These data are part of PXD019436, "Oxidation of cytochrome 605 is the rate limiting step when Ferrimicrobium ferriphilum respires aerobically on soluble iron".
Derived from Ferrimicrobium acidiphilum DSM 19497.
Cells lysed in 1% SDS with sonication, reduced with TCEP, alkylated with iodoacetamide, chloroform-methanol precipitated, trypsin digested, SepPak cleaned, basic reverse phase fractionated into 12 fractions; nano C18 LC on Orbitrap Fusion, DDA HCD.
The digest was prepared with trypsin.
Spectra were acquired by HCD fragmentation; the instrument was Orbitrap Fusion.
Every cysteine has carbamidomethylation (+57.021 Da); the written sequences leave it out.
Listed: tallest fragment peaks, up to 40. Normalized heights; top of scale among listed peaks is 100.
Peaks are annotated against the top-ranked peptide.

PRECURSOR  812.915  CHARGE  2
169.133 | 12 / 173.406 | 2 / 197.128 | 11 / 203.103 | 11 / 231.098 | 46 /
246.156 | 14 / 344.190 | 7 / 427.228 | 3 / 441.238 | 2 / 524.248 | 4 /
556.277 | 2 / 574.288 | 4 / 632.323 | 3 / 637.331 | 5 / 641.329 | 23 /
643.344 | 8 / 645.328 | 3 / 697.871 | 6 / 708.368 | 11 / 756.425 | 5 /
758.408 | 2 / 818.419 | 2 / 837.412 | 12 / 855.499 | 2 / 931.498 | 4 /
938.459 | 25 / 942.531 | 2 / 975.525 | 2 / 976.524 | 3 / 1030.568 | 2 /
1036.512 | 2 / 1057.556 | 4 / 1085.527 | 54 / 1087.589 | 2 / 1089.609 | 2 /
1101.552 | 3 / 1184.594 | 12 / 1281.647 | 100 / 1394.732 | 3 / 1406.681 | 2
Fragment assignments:
ion	m/z
y2 +AR	246.16
y4 +YD	524.25
y5 +L	637.33
y6 +A	708.37
y7 +E	837.41
y8 +T	938.46
y9 +F	1085.53
y10 +V	1184.59
y11 +P	1281.65
y11++	641.33
y12 +I	1394.73
y12++	697.87
b2 +TE	231.10
b4 +IP	441.24
y11-H2O++	632.32
a2	203.10
internal-PV-CO	169.13
internal-PV	197.13
internal-PVFTE	574.29
internal-PVFTEA	645.33
First choice: TEIPVFTEALYDAR (secure)
PTMs: none | Monoisotopic mass: 1623.8144 Da | Matched intensity: 85% | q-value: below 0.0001 | Cleavage: one end was not made by the enzyme